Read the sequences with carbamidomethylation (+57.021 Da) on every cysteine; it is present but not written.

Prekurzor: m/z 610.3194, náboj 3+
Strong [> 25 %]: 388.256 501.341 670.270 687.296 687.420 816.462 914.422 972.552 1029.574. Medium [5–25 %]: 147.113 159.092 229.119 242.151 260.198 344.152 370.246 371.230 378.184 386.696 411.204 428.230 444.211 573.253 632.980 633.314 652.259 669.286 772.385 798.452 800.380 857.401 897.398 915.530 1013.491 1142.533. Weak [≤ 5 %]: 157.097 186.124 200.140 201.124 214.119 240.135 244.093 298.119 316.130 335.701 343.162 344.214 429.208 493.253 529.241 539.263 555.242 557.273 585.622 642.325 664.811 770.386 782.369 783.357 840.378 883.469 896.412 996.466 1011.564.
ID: KEGEENIGGVEWLQIK (very high)
Calculated mass: 1827.9367 Da; Bond coverage: 12 of 15; Neutral mass: 1827.936 Da
Annotated peaks: 147.113 y1; 157.097 GV internal; 159.092 immonium W; 201.124 VE-CO internal; 214.119 GGV internal; 229.119 VE internal; 240.135 b2-H2O; 242.151 LQ internal; 244.093 EN internal; 260.198 y2; 298.119 EW-H2O internal; 316.130 EW internal; 335.701 y5-NH3^2+; 343.162 GGVE internal; 344.152 b6^2+; 344.214 y5^2+; 370.246 y3-H2O; 371.230 y3-NH3; 388.256 y3; 428.230 WLQ internal; 429.208 b8^2+; 444.211 b4; 501.341 y4; 555.242 b5-H2O; 557.273 EWLQ internal; 573.253 b5; 664.811 b12^2+; 669.286 b6-H2O; 670.270 b6-NH3; 687.296 b6; 687.420 y5; 772.385 a7; 782.369 b7-H2O; 783.357 b7-NH3; 798.452 y6-H2O; 800.380 b7; 816.462 y6; 840.378 b8-NH3; 857.401 b8; 896.412 b9-H2O; 897.398 b9-NH3; 914.422 b9; 915.530 y7; 972.552 y8; 996.466 b10-NH3; 1011.564 y9-H2O; 1013.491 b10; 1029.574 y9; 1142.533 b11

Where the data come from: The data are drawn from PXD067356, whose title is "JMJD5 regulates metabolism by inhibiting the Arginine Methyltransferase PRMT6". Organisms in this study: Homo sapiens and Mus musculus. Sample details: genotype: JMJD5 wild type. Protease used: trypsin. MS instrument: Orbitrap Fusion Lumos | fragmentation: HCD.